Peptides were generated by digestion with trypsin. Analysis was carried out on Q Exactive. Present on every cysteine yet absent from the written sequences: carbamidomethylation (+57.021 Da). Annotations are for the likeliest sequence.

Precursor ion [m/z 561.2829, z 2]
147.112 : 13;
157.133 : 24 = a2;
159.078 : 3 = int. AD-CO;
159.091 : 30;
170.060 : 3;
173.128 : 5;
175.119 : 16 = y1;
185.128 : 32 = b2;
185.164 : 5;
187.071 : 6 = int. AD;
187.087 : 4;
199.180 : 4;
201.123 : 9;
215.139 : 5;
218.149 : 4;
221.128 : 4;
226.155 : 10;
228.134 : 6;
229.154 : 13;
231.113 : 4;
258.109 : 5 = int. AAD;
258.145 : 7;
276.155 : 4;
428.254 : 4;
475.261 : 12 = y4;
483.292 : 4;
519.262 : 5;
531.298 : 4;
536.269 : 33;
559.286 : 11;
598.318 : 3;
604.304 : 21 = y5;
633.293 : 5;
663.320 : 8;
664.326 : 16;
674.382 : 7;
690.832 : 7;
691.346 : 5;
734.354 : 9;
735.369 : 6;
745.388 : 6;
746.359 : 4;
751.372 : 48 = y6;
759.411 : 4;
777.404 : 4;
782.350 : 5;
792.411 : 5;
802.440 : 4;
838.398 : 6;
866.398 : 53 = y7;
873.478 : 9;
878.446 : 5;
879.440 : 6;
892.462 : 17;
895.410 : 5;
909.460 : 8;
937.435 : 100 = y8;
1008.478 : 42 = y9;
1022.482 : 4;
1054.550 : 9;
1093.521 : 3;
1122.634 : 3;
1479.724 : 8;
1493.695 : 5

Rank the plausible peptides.
LAADFENSVR, 99%

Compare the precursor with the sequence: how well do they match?
By calculation the m/z is 561.2829, which means an error of 0.0 ppm.